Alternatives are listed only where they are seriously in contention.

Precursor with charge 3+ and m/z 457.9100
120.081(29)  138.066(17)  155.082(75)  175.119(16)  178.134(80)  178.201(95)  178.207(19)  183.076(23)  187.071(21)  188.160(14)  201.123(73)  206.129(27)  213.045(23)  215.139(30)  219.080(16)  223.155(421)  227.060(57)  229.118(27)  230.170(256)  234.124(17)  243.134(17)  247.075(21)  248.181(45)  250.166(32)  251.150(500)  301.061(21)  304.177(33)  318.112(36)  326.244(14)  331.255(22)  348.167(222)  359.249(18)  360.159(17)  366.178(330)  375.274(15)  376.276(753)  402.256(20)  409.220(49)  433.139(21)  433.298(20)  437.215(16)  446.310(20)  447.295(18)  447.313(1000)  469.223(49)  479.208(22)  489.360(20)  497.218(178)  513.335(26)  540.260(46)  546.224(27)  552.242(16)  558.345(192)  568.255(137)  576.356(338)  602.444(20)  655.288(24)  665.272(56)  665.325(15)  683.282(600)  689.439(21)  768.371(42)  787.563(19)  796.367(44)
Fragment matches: internal-AD 187.071; internal-LD-CO 201.123; internal-LE-CO 215.139; internal-DM-CO 219.080; a2+ 223.155; internal-LD 229.118; whole tag 230.170; internal-LE 243.134; internal-DM 247.075; b2+ 251.150; internal-DMA 318.112; b3-H2O+ 348.167; y1-NH3+ 359.249; internal-LDM 360.159; b3+ 366.178; y1+ 376.276; internal-DMAD 433.139; y2+ 447.313; a4+ 469.223; b4-H2O+ 479.208; b4+ 497.218; a5+ 540.260; y3-H2O+ 558.345; b5+ 568.255; y3+ 576.356; a6+ 655.288; b6-H2O+ 665.272; b6+ 683.282; y4+ 689.439; a7+ 768.371; b7+ 796.367
Call: HLDMADLEAK(tmt)
Confidence: 99%
Alternatives: nothing close
Modifications: a TMT 6/10/11-plex tag on K10
Calculated monoisotopic mass: 1370.7067 Da
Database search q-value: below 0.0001
Protein: 2-amino-3-ketobutyrate coenzyme A ligase, mitochondrial (Gcat, O88986)
Protein's organism: Mus musculus
Precursor neutral mass: 1370.708 Da

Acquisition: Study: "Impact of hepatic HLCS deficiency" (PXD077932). The sample under study is from Mus musculus. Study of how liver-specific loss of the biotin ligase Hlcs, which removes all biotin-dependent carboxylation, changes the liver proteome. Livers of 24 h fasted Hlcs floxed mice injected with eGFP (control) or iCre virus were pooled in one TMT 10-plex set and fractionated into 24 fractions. Recorded for this sample: run type: fraction series; material: liver; genotype: Hlcs floxed; time: 24 h fasted; tmt mix: eGFP-injected control and iCre-injected Hlcs liver knockout; fraction: 12. The sample was digested using trypsin. MS/MS on Orbitrap Fusion Lumos, fragmentation by HCD.